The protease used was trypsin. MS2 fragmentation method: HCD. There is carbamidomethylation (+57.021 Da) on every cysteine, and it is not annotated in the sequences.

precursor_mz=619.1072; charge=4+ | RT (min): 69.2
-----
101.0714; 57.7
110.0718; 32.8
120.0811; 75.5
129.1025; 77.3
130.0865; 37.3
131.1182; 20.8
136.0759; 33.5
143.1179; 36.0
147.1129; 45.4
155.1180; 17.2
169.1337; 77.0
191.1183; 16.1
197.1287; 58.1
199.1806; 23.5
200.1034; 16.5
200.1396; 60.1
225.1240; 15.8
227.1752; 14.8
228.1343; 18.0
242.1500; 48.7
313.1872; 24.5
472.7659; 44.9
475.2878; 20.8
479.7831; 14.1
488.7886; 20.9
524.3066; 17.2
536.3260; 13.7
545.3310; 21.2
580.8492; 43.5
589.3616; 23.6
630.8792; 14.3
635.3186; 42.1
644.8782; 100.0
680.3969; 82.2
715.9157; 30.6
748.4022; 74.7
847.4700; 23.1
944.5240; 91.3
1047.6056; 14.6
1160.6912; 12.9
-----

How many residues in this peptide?
The peptide is 24 residues long.

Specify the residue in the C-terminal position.
Lysine, K.

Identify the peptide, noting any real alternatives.
LQAAVHRVTLAQAAVPVLCGSALK (confidence 0.99)

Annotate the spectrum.
147.1129 = y1 | 475.2878 = y5 | 635.3186 = y6 | 748.4022 = y7 | 847.4700 = y8 | 944.5240 = y9 | 472.7659 = y9²⁺ | 242.1500 = b2 | 313.1872 = b3 | 488.7886 = b9²⁺ | 545.3310 = b10²⁺ | 1160.6912 = b11 | 580.8492 = b11²⁺ | 644.8782 = b12²⁺ | 680.3969 = b13²⁺ | 715.9157 = b14²⁺ | 129.1025 = y1-H2O | 130.0865 = y1-NH3 | 225.1240 = b2-NH3 | 479.7831 = b9-H2O²⁺ | 536.3260 = b10-H2O²⁺ | 169.1337 = int(VP-CO) | 197.1287 = int(VP) | 200.1034 = int(QA) | 101.0714 = imm(Q) | 110.0718 = imm(H)

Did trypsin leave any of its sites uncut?
It contains 1, located after R7.

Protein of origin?
Ribosome-releasing factor 2, mitochondrial (Gfm2, Q8R2Q4), residues 311 to 334.

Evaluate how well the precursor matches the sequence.
The mass error is -0.1 ppm, as the calculated m/z is 619.1072.